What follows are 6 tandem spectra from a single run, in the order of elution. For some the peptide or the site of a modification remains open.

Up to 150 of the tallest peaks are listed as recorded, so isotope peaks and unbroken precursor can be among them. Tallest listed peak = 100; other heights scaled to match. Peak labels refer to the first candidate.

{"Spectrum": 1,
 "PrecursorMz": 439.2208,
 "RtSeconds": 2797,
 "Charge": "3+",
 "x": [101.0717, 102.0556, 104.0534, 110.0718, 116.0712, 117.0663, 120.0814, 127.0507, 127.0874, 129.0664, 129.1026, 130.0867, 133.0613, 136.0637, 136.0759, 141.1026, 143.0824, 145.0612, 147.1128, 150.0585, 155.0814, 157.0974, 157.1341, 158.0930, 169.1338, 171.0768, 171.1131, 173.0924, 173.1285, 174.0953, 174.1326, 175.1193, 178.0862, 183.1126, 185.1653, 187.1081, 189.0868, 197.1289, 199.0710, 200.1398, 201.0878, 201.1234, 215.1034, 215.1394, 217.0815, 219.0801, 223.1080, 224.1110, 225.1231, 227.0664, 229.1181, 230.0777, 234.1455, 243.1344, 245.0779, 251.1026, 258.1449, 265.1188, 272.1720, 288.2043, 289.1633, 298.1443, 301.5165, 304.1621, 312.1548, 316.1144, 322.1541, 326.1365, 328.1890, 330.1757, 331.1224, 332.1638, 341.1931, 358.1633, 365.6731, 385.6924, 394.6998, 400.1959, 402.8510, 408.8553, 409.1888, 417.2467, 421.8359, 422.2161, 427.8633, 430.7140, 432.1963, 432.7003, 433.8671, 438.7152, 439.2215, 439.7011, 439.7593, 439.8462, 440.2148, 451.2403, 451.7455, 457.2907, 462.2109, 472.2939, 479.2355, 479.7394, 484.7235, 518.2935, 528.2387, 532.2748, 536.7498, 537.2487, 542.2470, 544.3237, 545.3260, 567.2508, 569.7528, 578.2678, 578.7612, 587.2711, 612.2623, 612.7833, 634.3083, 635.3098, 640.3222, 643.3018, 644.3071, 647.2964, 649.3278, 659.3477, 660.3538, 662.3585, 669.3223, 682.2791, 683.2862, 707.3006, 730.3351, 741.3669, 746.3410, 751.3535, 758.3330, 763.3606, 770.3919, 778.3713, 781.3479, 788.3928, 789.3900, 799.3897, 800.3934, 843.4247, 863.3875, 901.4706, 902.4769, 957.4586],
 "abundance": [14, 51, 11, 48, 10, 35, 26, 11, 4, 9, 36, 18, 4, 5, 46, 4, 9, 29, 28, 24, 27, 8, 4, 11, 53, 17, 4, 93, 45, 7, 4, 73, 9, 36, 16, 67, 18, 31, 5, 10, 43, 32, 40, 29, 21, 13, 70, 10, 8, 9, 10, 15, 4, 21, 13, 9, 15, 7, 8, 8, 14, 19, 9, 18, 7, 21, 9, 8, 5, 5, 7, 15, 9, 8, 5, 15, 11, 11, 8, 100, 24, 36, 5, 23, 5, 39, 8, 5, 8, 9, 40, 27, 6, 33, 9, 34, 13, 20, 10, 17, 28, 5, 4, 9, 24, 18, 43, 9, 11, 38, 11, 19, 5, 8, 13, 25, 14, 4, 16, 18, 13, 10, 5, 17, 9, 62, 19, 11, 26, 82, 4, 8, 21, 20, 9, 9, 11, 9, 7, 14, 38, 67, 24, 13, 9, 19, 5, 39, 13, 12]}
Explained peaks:
175.1193 y1
457.2907 y3
544.3237 y4
659.3477 y5
330.1757 y5++
788.3928 y6
394.6998 y6++
901.4706 y7
451.2403 y7++
201.0878 b2
316.1144 b3
158.0930 y1-NH3
385.6924 y6-H2O++
173.0924 a2
439.2215 p+++
328.1890 internal DVL
358.1633 internal LED
102.0556 Imm-E
174.0953 a2 isotope
451.7455 y7++ isotope
545.3260 y4 isotope
660.3538 y5 isotope
789.3900 y6 isotope
902.4769 y7 isotope
Plausible peptides:
  AEDVLEDSPK(cam)R [75%]
Measured neutral mass: 1314.641 Da

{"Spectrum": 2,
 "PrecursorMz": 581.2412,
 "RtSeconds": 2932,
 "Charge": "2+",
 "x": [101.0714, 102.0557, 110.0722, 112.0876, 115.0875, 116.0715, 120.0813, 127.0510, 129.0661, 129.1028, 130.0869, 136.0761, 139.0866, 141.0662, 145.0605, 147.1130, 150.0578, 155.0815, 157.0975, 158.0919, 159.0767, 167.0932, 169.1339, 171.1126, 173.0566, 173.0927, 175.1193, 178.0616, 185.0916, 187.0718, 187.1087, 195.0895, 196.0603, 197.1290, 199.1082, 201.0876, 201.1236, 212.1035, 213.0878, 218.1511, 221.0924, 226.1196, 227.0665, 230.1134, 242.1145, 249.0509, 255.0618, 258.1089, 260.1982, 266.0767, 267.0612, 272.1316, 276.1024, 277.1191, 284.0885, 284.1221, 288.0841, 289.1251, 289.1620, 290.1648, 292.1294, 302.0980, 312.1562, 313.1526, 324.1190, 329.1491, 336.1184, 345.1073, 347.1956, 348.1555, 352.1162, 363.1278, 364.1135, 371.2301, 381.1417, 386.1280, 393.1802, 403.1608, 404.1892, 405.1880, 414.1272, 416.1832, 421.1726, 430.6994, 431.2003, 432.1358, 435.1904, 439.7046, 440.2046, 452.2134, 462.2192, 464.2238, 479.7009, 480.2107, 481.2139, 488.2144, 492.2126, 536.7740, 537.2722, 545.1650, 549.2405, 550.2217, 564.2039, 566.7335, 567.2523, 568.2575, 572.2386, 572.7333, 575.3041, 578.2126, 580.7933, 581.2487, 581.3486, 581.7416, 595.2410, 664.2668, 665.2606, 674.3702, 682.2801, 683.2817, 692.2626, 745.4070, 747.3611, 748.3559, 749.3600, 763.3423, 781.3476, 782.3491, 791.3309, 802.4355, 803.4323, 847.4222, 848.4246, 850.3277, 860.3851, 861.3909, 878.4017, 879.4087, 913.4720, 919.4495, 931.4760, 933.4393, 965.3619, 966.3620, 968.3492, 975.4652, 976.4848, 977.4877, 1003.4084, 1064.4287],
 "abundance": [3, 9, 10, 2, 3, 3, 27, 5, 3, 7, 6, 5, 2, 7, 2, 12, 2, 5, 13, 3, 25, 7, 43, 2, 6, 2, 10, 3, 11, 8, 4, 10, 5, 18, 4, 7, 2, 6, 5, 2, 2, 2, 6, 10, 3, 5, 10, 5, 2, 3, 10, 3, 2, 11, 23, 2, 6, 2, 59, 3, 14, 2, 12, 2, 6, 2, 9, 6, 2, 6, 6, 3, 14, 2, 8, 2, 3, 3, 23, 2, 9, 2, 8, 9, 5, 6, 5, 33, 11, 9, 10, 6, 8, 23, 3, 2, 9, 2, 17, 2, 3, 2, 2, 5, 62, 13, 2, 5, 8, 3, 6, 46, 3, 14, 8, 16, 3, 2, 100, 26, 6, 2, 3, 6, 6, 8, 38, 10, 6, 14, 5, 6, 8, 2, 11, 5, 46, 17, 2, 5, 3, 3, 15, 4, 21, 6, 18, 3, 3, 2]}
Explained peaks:
175.1193 y1
289.1620 y3
404.1892 y4
567.2523 y5
682.2801 y6
781.3476 y7
878.4017 y8
439.7046 y8++
488.2144 y9++
187.0718 b2
284.0885 b3
381.1417 b4
480.2107 b5
595.2410 b6
158.0919 y1-NH3
549.2405 y5-H2O
550.2217 y5-NH3
664.2668 y6-H2O
763.3423 y7-H2O
860.3851 y8-H2O
430.6994 y8-H2O++
479.7009 y9-NH3++
266.0767 b3-H2O
363.1278 b4-H2O
159.0767 a2
452.2134 a5
572.2386 p-H2O++
572.7333 p-NH3++
581.2487 p++
145.0605 internal DG-CO
169.1339 internal PV-CO
173.0566 internal DG
197.1290 internal PV
227.0665 internal ED(-h2o)
312.1562 internal PVD
324.1190 internal ED(-h2o)P
336.1184 internal YDG
102.0557 Imm-E
112.0876 Imm-R-NH3
136.0761 Imm-Y
290.1648 y3 isotope
431.2003 y8-H2O++ isotope
440.2046 y8++ isotope
481.2139 b5 isotope
568.2575 y5 isotope
683.2817 y6 isotope
782.3491 y7 isotope
861.3909 y8-H2O isotope
879.4087 y8 isotope
Plausible peptides:
  GED(-h2o)PVDYDGGR [90%]
Theoretical neutral mass: 1160.4734 Da | Measured neutral mass: 1160.468 Da | Order not shown by the fragments: G1-E2

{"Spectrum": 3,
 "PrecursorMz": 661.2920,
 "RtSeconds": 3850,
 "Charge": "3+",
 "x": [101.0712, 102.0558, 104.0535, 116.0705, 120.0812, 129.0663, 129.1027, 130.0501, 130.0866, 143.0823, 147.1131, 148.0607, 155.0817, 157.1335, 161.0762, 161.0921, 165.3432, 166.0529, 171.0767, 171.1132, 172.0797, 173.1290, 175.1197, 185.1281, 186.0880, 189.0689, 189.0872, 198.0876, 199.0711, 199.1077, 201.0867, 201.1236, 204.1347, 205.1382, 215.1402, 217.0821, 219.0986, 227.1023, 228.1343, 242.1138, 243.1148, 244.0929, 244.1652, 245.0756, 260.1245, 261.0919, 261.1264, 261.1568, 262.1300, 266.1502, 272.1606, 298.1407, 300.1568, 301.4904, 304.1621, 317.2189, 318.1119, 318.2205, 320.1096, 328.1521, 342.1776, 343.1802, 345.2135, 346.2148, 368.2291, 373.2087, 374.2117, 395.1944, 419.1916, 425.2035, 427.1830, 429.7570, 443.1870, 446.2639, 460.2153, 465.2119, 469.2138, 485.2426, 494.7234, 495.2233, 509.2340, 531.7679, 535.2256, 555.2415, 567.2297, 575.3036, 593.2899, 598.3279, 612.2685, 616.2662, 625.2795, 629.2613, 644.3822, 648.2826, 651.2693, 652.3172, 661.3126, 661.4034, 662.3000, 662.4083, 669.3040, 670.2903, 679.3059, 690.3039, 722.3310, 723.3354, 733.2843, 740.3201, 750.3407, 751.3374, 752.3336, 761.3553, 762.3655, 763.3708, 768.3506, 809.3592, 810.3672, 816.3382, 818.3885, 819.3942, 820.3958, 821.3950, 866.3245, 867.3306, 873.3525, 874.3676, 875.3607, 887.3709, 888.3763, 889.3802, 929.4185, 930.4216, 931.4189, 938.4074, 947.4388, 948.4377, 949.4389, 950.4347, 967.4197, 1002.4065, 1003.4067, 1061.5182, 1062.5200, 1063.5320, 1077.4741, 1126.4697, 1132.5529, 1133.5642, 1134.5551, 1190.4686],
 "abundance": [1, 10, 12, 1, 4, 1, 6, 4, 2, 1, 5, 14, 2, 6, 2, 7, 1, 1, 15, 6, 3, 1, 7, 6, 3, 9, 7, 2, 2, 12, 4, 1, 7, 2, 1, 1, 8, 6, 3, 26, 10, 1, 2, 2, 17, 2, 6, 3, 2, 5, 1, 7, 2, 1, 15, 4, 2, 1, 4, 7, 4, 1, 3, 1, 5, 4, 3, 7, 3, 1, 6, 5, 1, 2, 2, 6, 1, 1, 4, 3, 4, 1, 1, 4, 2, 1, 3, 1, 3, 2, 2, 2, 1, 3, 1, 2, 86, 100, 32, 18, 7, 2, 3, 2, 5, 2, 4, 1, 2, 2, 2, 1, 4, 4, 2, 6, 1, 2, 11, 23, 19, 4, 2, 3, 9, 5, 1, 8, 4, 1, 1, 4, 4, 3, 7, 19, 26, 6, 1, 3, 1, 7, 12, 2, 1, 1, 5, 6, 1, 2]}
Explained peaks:
148.0607 y1
219.0986 y2
887.3709 y9
199.1077 b2
328.1521 b3
425.2035 b4
593.2899 b6
722.3310 b7
130.0501 y1-H2O
201.0867 y2-H2O
443.1870 y5-H2O
1077.4741 b11-H2O
171.1132 a2
300.1568 a3
101.0712 Imm-Q
102.0558 Imm-E
723.3354 b7 isotope
888.3763 y9 isotope
889.3802 y9 2nd isotope
Plausible peptides:
  (+26)-TAEPPAENTSAPEAEQGGAE [40%]
Measured neutral mass: 1980.854 Da

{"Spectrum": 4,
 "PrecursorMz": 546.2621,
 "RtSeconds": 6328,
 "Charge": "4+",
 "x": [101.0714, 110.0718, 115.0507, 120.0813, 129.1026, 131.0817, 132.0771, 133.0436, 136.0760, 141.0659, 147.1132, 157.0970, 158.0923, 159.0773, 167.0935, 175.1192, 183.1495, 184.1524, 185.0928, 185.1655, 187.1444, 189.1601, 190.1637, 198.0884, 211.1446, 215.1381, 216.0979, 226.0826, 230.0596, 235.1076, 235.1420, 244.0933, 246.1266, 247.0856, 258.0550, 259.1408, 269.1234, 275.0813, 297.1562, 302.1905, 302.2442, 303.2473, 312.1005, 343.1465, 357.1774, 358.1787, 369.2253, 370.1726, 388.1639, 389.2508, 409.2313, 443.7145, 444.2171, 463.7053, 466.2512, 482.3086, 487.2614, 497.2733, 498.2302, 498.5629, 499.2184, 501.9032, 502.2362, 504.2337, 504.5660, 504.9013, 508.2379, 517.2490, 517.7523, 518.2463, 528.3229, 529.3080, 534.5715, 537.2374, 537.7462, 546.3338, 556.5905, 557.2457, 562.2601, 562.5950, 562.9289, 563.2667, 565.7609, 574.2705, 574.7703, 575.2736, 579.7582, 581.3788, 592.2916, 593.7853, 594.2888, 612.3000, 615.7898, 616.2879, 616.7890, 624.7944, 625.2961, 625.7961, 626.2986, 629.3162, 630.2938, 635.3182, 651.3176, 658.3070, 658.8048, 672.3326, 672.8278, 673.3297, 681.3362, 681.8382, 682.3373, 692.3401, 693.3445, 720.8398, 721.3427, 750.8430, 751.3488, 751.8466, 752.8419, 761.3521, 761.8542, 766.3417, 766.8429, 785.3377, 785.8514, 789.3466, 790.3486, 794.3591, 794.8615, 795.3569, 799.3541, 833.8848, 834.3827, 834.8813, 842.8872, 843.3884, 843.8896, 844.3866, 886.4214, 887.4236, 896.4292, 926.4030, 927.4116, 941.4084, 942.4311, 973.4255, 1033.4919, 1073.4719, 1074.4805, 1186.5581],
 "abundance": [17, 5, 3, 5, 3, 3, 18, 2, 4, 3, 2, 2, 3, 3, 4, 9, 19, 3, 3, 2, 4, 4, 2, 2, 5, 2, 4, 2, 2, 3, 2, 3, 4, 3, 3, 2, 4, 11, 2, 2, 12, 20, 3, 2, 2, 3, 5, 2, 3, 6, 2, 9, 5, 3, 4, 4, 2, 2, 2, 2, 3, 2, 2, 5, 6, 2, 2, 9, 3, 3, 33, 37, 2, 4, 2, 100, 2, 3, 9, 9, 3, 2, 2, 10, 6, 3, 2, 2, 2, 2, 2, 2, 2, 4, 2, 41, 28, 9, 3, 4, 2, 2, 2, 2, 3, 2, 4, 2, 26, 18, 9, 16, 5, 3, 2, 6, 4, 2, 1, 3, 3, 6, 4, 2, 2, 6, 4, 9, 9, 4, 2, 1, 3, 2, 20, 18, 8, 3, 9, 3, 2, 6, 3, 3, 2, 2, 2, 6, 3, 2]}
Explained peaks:
175.1192 y1
409.2313 y3
466.2512 y4
629.3162 y5
789.3466 y6
926.4030 y7
463.7053 y7++
1073.4719 y8
537.2374 y8++
1186.5581 y9
593.7853 y9++
658.3070 y10++
750.8430 y12++
794.3591 y13++
842.8872 y14++
562.2601 y14+++
159.0773 b2
497.2733 b5
158.0923 y1-NH3
785.8514 y13-NH3++
833.8848 y14-H2O++
834.3827 y14-NH3++
141.0659 b2-H2O
269.1234 b3-H2O
131.0817 a2
259.1408 a3
370.1726 internal PSGQ
499.2184 internal PSGQE
612.3000 internal PSGQEI
101.0714 Imm-Q
110.0718 Imm-H
120.0813 Imm-F
133.0436 Imm-C(cam)
136.0760 Imm-Y
562.5950 y14+++ isotope
562.9289 y14+++ 2nd isotope
563.2667 y14+++ 3rd isotope
594.2888 y9++ isotope
658.8048 y10++ isotope
751.3488 y12++ isotope
751.8466 y12++ 2nd isotope
790.3486 y6 isotope
794.8615 y13++ isotope
795.3569 y13++ 2nd isotope
834.8813 y14-NH3++ isotope
843.3884 y14++ isotope
843.8896 y14++ 2nd isotope
844.3866 y14++ 3rd isotope
927.4116 y7 isotope
1074.4805 y8 isotope
Plausible peptides:
  ASQPIPSGQEIFHC(cam)YGPHR at M+1 [99%]
Theoretical neutral mass: 2180.0222 Da | Measured neutral mass: 2181.019 Da (M+1 peak) | Order not shown by the fragments: A1-S2, Q3-I5, G8-Q9, P17-H18

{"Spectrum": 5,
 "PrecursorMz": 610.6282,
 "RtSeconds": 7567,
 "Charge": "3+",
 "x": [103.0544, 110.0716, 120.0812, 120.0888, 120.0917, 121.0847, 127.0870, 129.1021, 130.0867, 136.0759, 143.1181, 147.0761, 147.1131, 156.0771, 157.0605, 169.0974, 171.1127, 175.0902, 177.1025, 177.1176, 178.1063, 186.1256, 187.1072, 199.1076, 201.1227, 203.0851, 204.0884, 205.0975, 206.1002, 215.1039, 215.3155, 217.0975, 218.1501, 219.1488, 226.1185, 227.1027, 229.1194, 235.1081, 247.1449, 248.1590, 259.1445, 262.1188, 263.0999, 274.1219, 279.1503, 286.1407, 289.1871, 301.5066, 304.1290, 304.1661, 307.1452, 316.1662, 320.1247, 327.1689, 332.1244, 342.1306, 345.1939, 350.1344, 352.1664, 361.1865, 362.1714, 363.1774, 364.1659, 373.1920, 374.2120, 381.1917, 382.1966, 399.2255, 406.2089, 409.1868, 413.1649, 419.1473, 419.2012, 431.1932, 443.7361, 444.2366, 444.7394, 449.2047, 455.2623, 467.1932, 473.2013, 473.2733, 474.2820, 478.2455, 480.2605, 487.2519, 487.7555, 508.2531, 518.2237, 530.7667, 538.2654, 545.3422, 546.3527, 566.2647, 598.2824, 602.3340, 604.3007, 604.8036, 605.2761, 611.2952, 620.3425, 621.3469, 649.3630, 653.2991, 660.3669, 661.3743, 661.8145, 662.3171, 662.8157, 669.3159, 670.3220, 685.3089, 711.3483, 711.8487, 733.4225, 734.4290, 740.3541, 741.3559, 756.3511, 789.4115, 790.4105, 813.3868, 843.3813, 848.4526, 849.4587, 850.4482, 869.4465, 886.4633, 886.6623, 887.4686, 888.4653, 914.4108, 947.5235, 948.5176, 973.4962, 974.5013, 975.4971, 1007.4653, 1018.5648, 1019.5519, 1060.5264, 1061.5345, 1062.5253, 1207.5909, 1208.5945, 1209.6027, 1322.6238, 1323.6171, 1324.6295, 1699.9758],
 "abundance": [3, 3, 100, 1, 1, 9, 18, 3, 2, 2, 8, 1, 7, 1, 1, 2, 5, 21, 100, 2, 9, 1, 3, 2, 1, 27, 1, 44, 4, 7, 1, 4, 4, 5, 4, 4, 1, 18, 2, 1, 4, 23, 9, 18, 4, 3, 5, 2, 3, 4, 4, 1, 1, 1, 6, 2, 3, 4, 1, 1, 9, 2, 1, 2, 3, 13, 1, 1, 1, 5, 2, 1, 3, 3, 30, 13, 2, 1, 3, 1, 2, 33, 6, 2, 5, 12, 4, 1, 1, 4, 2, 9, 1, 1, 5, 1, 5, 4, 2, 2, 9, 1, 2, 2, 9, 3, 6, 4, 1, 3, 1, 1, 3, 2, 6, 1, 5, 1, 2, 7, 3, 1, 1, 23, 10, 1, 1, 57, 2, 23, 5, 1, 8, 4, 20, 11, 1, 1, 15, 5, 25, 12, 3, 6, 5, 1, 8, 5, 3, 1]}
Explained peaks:
147.1131 y1
218.1501 y2
289.1871 y3
545.3422 y5
660.3669 y6
789.4115 y7
886.4633 y8
443.7361 y8++
973.4962 y9
487.2519 y9++
1060.5264 y10
530.7667 y10++
1207.5909 y11
604.3007 y11++
1322.6238 y12
661.8145 y12++
711.3483 y13++
813.3868 y15++
205.0975 b2
262.1188 b3
409.1868 b4
508.2531 b5
129.1021 y1-H2O
130.0867 y1-NH3
201.1227 y2-NH3
478.2455 y9-H2O++
653.2991 y12-NH3++
605.2761 b6-H2O
177.1025 a2
381.1917 a4
480.2605 a5
187.1072 internal VD-CO
199.1076 internal PE-CO
215.1039 internal VD
217.0975 internal FS-H2O
219.1488 internal FV-CO
227.1027 internal PE
235.1081 internal FS
247.1449 internal FV
304.1661 internal GFV
332.1244 internal DFS-H2O
342.1306 internal PED
350.1344 internal DFS
352.1664 internal FGF
362.1714 internal FVD
413.1649 internal PEDA
449.2047 internal VDFS
598.2824 internal PEDAK(cam)
669.3159 internal PEDAK(cam)A
120.0812 Imm-F
121.0847 Imm-F isotope
178.1063 a2 isotope
206.1002 b2 isotope
363.1774 internal FVD isotope
382.1966 a4 isotope
444.2366 y8++ isotope
444.7394 y8++ 2nd isotope
487.7555 y9++ isotope
604.8036 y11++ isotope
661.3743 y6 isotope
662.3171 y12++ isotope
662.8157 y12++ 2nd isotope
670.3220 internal PEDAK(cam)A isotope
711.8487 y13++ isotope
790.4105 y7 isotope
887.4686 y8 isotope
888.4653 y8 2nd isotope
974.5013 y9 isotope
975.4971 y9 2nd isotope
1061.5345 y10 isotope
1208.5945 y11 isotope
1209.6027 y11 2nd isotope
1323.6171 y12 isotope
1324.6295 y12 2nd isotope
Plausible peptides:
  GFGFVDFSSPEDAK(cam)AAK [75%]
Measured neutral mass: 1828.863 Da

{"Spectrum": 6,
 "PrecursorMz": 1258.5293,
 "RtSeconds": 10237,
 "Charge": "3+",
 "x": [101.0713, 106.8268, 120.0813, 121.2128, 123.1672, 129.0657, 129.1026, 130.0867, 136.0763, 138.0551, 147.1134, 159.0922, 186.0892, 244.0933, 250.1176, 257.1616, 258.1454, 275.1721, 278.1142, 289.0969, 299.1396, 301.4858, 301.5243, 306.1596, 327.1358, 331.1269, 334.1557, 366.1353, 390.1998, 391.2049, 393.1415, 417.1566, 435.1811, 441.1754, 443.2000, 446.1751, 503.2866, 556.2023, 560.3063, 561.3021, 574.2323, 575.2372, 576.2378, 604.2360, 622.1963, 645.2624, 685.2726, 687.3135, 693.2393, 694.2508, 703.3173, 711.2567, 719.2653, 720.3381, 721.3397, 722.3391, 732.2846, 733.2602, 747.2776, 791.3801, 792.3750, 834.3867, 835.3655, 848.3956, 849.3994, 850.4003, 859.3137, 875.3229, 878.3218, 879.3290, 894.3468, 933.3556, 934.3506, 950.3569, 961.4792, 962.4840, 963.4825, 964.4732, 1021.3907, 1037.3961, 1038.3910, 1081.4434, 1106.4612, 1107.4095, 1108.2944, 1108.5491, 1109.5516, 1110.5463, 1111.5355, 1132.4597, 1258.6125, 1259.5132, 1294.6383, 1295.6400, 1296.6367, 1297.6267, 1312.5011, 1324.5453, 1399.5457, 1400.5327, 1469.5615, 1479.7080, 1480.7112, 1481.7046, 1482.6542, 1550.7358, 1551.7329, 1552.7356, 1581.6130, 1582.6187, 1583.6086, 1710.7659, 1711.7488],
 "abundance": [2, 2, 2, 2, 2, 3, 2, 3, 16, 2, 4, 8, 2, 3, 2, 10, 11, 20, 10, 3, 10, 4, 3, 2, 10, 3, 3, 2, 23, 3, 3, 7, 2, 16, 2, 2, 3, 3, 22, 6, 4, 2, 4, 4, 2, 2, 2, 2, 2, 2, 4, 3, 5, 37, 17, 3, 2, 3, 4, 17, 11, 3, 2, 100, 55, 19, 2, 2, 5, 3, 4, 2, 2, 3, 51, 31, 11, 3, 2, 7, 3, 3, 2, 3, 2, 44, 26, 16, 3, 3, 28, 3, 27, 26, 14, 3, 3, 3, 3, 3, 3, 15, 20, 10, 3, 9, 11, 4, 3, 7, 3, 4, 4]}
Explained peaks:
147.1134 y1
275.1721 y2
390.1998 y3
503.2866 y4
560.3063 y5
720.3381 y6
791.3801 y7
848.3956 y8
961.4792 y9
1108.5491 y10
1294.6383 y11
1479.7080 y13
1550.7358 y14
1710.7659 y15
327.1358 b2
441.1754 b3
604.2360 b4
719.2653 b5
950.3569 b8
1037.3961 b9
1312.5011 b12
1399.5457 b13
129.1026 y1-H2O
130.0867 y1-NH3
257.1616 y2-H2O
258.1454 y2-NH3
703.3173 y6-NH3
875.3229 b7-H2O
1582.6187 b15-NH3
299.1396 a2
129.0657 internal AG
186.0892 internal GQ
244.0933 internal DQ
250.1176 internal YN-CO
278.1142 internal YN
289.0969 internal QC(cam)
306.1596 internal WF-CO
331.1269 internal SDQ
334.1557 internal WF
393.1415 internal NYD
417.1566 internal QC(cam)AG
446.1751 internal C(cam)GLD
556.2023 internal YNYD
101.0713 Imm-Q
120.0813 Imm-F
136.0763 Imm-Y
159.0922 Imm-W
391.2049 y3 isotope
721.3397 y6 isotope
722.3391 y6 2nd isotope
849.3994 y8 isotope
850.4003 y8 2nd isotope
962.4840 y9 isotope
963.4825 y9 2nd isotope
1038.3910 b9 isotope
1109.5516 y10 isotope
1110.5463 y10 2nd isotope
1295.6400 y11 isotope
1296.6367 y11 2nd isotope
1480.7112 y13 isotope
1481.7046 y13 2nd isotope
1551.7329 y14 isotope
1552.7356 y14 2nd isotope
1583.6086 b15-NH3 isotope
Plausible peptides:
  YYNYDSSGSSTSSSIMSDQC(cam)AGQWFLGAC(cam)GLDQK at M+3 [95%]
Theoretical neutral mass: 3769.5607 Da | Measured neutral mass: 3772.566 Da (M+3 peak) | Order not shown by the fragments: S6-G8, S10-S12, S14-Q19, G22-Q23

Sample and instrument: Experimental condition: organism: Gallus gallus; fraction: high-pH fraction 7. Digestion protease: trypsin. Spectra from Q Exactive, fragmentation method HCD.